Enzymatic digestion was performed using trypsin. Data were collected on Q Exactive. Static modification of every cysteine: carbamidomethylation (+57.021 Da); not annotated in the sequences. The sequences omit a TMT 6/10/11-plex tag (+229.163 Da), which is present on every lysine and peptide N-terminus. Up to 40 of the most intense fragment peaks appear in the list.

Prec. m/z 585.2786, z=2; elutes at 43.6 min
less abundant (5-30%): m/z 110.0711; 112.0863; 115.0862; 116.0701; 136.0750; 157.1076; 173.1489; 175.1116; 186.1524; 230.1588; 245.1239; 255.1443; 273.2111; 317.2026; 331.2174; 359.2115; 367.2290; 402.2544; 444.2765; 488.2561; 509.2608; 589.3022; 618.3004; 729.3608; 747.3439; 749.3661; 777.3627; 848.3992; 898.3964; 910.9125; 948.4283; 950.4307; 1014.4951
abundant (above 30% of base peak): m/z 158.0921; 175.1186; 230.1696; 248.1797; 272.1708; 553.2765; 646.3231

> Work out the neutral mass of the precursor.
From (m/z − 1.00728) × 2 we get 1168.543 Da.

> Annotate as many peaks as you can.
230.1696 [cleaved tag], 175.1186 [y1+], 553.2765 [precursor-CH4SO++], 158.0921 [y1-NH3+], 646.3231 [b4+], 848.3992 [b6+], 749.3661 [a5+], 331.2174 [a1+], 777.3627 [b5+], 359.2115 [b1+], 112.0863 [immonium R-NH3], 747.3439 [y7-CH4SO+], 488.2561 [b2+], 618.3004 [y6-CH4SO+], 157.1076 [y1-H2O+], 589.3022 [b3+]

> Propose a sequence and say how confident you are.
EETGMAM[Oxidation]R
Confidence in the match: high, 98%
Runners-up: none

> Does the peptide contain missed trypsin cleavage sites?
None were missed.

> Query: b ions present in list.
b1, b2, b3, b4, b5 and b6.

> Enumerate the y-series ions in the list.
y1.

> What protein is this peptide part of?
Protein-glutamine gamma-glutamyltransferase 2 (TGM2, P21980), residues 469 to 476.